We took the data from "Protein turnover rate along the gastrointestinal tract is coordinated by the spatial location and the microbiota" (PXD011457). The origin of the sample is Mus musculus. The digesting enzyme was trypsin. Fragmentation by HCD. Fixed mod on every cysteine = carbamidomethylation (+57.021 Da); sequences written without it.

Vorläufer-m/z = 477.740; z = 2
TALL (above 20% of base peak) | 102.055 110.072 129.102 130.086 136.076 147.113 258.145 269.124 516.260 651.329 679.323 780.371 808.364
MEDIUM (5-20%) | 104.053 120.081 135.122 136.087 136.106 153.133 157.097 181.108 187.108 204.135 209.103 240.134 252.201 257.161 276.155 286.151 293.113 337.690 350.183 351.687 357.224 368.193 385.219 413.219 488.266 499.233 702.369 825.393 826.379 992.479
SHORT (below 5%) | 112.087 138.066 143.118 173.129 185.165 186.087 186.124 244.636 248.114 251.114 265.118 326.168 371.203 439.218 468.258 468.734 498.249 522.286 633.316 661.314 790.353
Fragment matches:
102.055: a1
104.053: M immonium
112.087: R-17 immonium
129.102: y1-18
130.086: y1-17
136.076: Y immonium
147.113: y1
258.145: y2-18
265.118: int(YE-28)
269.124: b2-17
276.155: y2
286.151: b2
293.113: int(YE)
357.224: a3
368.193: b3-17
385.219: b3
413.219: y6^2
439.218: y3
468.734: parent-18^2
488.266: a4
498.249: b4-18
499.233: b4-17
516.260: b4
651.329: a5
661.314: b5-18
679.323: b5
780.371: a6
790.353: b6-18
808.364: b6
Top candidate: ERVMYEK
Confidence: confident, 99%
Calculated mass: 953.4641 Da; Share of listed intensity explained: 70%; Cleavages seen: 6 of 6